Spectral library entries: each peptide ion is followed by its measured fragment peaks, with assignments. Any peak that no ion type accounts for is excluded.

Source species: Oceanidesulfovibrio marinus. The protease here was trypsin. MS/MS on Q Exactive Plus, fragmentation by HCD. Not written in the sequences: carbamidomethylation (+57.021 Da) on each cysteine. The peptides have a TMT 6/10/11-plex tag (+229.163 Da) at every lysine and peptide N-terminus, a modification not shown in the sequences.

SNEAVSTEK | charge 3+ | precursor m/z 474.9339
Masse 102.055 Int. 9 "E immonium"
Masse 161.092 Int. 9 "ST-CO internal"
Masse 169.097 Int. 4 "VS-H2O internal"
Masse 171.076 Int. 7 "ST-H2O internal"
Masse 187.107 Int. 4 "VS internal"
Masse 189.087 Int. 9 "ST internal"
Masse 203.102 Int. 4 "TE-CO internal"
Masse 213.087 Int. 3 "TE-H2O internal"
Masse 230.170 Int. 27 "intact tag"
Masse 231.097 Int. 3 "TE internal"
Masse 244.157 Int. 6 "y2-H2O++"
Masse 303.686 Int. 5 "y3++"
Masse 338.196 Int. 4 "y4-H2O++"
Masse 376.275 Int. 67 "y1+"
Masse 431.244 Int. 13 "b2+"
Masse 487.306 Int. 7 "y2-H2O+"
Masse 505.317 Int. 51 "y2+"
Masse 532.292 Int. 6 "a3+"
Masse 560.287 Int. 78 "b3+"
Masse 603.329 Int. 8 "a4+"
Masse 606.365 Int. 23 "y3+"
Masse 631.324 Int. 100 "b4+"
Masse 693.397 Int. 40 "y4+"
Masse 702.397 Int. 6 "a5+"
Masse 730.392 Int. 22 "b5+"
Masse 792.466 Int. 5 "y5+"
Masse 799.415 Int. 5 "b6-H2O+"
Masse 817.427 Int. 4 "b6+"
ID confidence: very high, 99%

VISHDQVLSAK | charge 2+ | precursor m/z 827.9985
Masse 230.170 Int. 100 "intact tag"
Masse 301.243 Int. 12 "a1+"
Masse 329.238 Int. 44 "b1+"
Masse 376.274 Int. 51 "y1+"
Masse 442.322 Int. 32 "b2+"
Masse 447.313 Int. 13 "y2+"
Masse 495.781 Int. 50 "b7-H2O++"
Masse 529.355 Int. 13 "b3+"
Masse 534.343 Int. 23 "y3+"
Masse 647.428 Int. 16 "y4+"
Masse 666.413 Int. 10 "b4+"
Masse 781.442 Int. 34 "b5+"
Masse 819.493 Int. 13 "precursor-NH3++"
Masse 874.553 Int. 20 "y6+"
Masse 989.588 Int. 11 "y7+"
Masse 1008.568 Int. 12 "b7+"
Masse 1126.645 Int. 9 "y8+"
Masse 1213.677 Int. 16 "y9+"
Masse 1326.759 Int. 11 "y10+"
ID confidence: very high, 99%

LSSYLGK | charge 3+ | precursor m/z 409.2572
Masse 136.076 Int. 48 "Y immonium"
Masse 171.112 Int. 1 "LG internal"
Masse 188.641 Int. 1 "y1++"
Masse 217.152 Int. 1 "y2++"
Masse 230.170 Int. 10 "intact tag"
Masse 273.693 Int. 2 "y3++"
Masse 315.259 Int. 2 "a1+"
Masse 343.253 Int. 6 "b1+"
Masse 376.275 Int. 14 "y1+"
Masse 412.276 Int. 1 "b2-H2O+"
Masse 430.285 Int. 8 "b2+"
Masse 433.296 Int. 100 "y2+"
Masse 489.323 Int. 6 "a3+"
Masse 499.307 Int. 14 "b3-H2O+"
Masse 517.318 Int. 42 "b3+"
Masse 546.380 Int. 13 "y3+"
Masse 652.386 Int. 17 "a4+"
Masse 662.370 Int. 7 "b4-H2O+"
Masse 680.381 Int. 31 "b4+"
ID confidence: very high, 99%